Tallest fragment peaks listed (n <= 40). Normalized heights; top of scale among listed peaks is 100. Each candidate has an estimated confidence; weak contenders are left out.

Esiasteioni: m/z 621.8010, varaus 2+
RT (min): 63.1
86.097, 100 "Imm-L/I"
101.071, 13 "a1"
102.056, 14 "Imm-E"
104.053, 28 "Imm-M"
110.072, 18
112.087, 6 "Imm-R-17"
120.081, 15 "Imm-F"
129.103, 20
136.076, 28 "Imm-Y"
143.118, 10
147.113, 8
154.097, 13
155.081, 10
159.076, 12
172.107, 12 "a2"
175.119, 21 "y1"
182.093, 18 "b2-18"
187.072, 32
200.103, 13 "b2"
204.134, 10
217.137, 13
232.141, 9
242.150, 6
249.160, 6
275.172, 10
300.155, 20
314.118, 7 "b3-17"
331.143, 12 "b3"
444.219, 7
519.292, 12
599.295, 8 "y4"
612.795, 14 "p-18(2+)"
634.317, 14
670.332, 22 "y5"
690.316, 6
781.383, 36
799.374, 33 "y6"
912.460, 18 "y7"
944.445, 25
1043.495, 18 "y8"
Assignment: QAMIEAFNYR, near certain
Molecular formula: C55H83N15O16S; Theoretical neutral mass: 1241.5863 Da; Mass error: +0.9 ppm; Intensity explained: 57%; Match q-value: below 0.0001; Residues the ladder does not order: Q1-A2, F7-Y9
Probably co-isolated: DALYFDGSISR, charge 2, m/z 622.30; its peaks: b2 187.072, b3 300.155, y5 519.292, y6 634.317, y7 781.383, y8 944.445

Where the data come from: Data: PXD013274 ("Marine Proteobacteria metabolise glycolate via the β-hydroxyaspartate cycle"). Sample from Paracoccus denitrificans PD1222. Conditions of this sample: strain: PD1222; material: cells; time: mid-exponential phase; extract: SDS lysate, tryptic peptides (SP3). Proteins were proteolysed with trypsin. Instrument = Q Exactive.